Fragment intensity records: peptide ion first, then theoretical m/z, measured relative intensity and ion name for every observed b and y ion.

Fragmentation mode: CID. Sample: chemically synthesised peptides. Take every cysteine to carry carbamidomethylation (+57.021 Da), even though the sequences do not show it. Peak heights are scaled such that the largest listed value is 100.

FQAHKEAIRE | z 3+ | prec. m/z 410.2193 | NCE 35
<peaks>
(209.126, 6) y3++
(242.619, 2) b4++
(276.134, 14) b2
(304.162, 2) y2
(306.666, 3) b5++
(347.171, 2) b3
(371.188, 4) b6++
(373.214, 13) y6++
(417.246, 3) y3
(441.743, 11) y7++
(477.262, 100) y8++
(484.230, 4) b4
(488.283, 10) y4
(541.291, 19) y9++
(617.325, 11) y5
(745.420, 5) y6
</peaks>

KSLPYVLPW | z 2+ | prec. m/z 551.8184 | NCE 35
<peaks>
(205.097, 3) y1
(302.150, 77) y2
(329.218, 5) b3
(401.247, 2) b7++
(415.234, 31) y3
(426.271, 1) b4
(449.773, 9) b8++
(514.302, 4) y4
(589.334, 3) b5
(677.366, 2) y5
(688.403, 36) b6
(774.419, 12) y6
(801.487, 100) b7
</peaks>

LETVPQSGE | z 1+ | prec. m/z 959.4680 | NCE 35
<peaks>
(517.225, 100) y5
(616.294, 3) y6
(668.361, 2) b6
(717.341, 4) y7
(755.393, 4) b7
(812.415, 2) b8
</peaks>

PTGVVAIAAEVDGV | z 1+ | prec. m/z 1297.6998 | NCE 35
<peaks>
(454.266, 8) b5
(525.303, 20) b6
(638.387, 44) b7
(660.320, 2) y7
(709.424, 31) b8
(773.404, 8) y8
(780.461, 33) b9
(844.441, 5) y9
(909.504, 82) b10
(943.509, 4) y10
(1008.572, 100) b11
(1123.599, 100) b12
(1180.621, 39) b13
</peaks>

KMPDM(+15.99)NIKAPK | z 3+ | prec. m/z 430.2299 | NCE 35
<peaks>
(130.575, 1) b2++
(147.113, 2) y1
(244.166, 4) y2
(260.143, 3) b2
(315.203, 3) y3
(357.195, 2) b3
(409.234, 38) y7++
(423.696, 9) b7++
(443.298, 3) y4
(466.747, 1) y8++
(472.222, 4) b4
(515.273, 100) y9++
(523.262, 5) b9++
(556.382, 1) y5
(571.788, 6) b10++
(580.794, 35) y10++
(619.258, 5) b5
</peaks>

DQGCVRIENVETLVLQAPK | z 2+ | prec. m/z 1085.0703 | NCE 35
<peaks>
(315.203, 2) y3
(443.261, 4) y4
(536.746, 1) b9++
(556.345, 9) y5
(560.213, 1) b5
(586.280, 14) b10++
(650.801, 2) b11++
(655.414, 5) y6
(670.875, 6) y12++
(701.325, 5) b12++
(716.314, 5) b6
(727.417, 2) y13++
(757.867, 9) b13++
(768.498, 3) y7
(805.467, 3) y14++
(807.401, 12) b14++
(829.398, 4) b7
(855.001, 6) y15++
(863.943, 3) b15++
(869.545, 8) y8
(927.973, 3) b16++
(935.017, 2) y16++
(958.441, 12) b8
(963.527, 13) y17++
(998.588, 10) y9
(1012.018, 16) b18++
(1027.557, 100) y18++
(1072.484, 6) b9
(1097.656, 2) y10
(1171.552, 9) b10
(1211.699, 10) y11
(1300.595, 11) b11
(1340.742, 52) y12
(1401.643, 4) b12
(1453.826, 6) y13
(1514.727, 11) b13
(1609.927, 1) y14
(1613.795, 17) b14
(1726.879, 11) b15
(1854.938, 12) b16
(1926.048, 28) y17
</peaks>

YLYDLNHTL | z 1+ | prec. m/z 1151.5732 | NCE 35
<peaks>
(370.208, 8) y3
(484.251, 9) y4
(555.245, 5) b4
(597.336, 7) y5
(668.329, 1) b5
(712.362, 11) y6
(782.372, 9) b6
(875.426, 24) y7
(919.431, 67) b7
(988.510, 1) y8
(1020.479, 100) b8
</peaks>

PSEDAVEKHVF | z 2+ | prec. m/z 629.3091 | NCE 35
<peaks>
(185.092, 1) b2
(265.155, 4) y2
(314.135, 3) b3
(402.214, 6) y3
(429.162, 12) b4
(472.745, 3) y8++
(497.235, 11) b9++
(500.199, 6) b5
(530.309, 9) y4
(537.267, 25) y9++
(546.770, 100) b10++
(580.783, 12) y10++
(599.267, 9) b6
(659.351, 8) y5
(728.310, 6) b7
(758.420, 3) y6
(829.457, 6) y7
(856.405, 4) b8
(944.484, 6) y8
(993.464, 3) b9
(1073.526, 4) y9
(1092.532, 2) b10
(1160.558, 1) y10
</peaks>

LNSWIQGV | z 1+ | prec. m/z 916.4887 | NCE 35
<peaks>
(303.166, 4) y3
(315.166, 2) b3
(416.250, 11) y4
(501.246, 20) b4
(602.330, 4) y5
(614.330, 46) b5
(689.362, 11) y6
(742.388, 57) b6
(799.410, 100) b7
</peaks>